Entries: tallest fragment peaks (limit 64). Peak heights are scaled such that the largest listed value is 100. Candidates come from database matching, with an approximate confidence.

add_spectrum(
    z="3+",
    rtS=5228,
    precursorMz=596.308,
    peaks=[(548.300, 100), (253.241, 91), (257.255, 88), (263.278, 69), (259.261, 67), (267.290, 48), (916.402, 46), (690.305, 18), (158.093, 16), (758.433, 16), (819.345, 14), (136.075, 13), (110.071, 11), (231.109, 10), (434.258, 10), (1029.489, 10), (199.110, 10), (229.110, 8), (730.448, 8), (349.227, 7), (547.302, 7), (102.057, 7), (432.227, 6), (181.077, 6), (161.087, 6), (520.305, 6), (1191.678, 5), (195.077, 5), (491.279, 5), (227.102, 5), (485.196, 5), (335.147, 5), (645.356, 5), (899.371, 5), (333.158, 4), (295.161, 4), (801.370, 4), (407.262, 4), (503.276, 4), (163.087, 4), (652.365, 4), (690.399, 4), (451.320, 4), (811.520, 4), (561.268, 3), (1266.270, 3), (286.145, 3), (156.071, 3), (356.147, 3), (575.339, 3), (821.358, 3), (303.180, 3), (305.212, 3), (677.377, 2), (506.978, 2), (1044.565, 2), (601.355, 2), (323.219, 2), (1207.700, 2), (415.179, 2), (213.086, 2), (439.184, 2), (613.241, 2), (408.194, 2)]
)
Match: (tmtpro)-ENPLLPEEEEQR, probability 0.99
Modified residues: a TMTpro tag on the N-terminus | Molecular formula: C70[13C]7H124N18[15N]2O28 | Theoretical neutral mass: 1785.9069 Da | Bond coverage: 10 of 11 | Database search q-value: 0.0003
Assigned peaks: y2 = 303.180, y3 = 432.227, y4 = 561.268, y5 = 690.305, y6 = 819.345, y7 = 916.402, y8 = 1029.489, b1 = 434.258, b2 = 548.300, b3 = 645.356, b4 = 758.433, y1-NH3 = 158.093, y7-NH3 = 899.371, a2 = 520.305, a4 = 730.448, int. PEE = 356.147

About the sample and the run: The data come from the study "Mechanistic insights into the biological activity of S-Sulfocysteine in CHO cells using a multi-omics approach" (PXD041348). Derived from Cricetulus griseus. Experimental condition: run type: fraction series; strain: CHO-K1 GS; material: cells; extract: tryptic peptides, high pH reversed-phase fraction; fraction: fraction 1. Protein cleavage by trypsin. Instrument used: timsTOF Pro.